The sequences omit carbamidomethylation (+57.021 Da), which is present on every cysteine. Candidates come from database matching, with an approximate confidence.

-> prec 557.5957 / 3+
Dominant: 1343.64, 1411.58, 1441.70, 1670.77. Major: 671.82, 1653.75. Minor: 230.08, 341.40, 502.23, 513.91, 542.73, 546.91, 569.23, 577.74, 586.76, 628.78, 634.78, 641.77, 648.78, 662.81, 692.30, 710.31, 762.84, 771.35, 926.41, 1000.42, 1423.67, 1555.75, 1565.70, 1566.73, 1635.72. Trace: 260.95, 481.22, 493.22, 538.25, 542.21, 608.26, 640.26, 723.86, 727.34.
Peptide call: unidentified

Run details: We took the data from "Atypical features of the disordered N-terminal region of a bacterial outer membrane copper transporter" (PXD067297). Origin (species): Caulobacter vibrioides NA1000. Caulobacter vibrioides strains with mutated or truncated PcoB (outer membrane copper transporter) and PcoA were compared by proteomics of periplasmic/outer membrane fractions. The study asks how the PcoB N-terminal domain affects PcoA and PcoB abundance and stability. Sample conditions: strain: NA1000; medium: PYE. Digestion of the proteins employed trypsin. Which instrument? timsTOF Pro.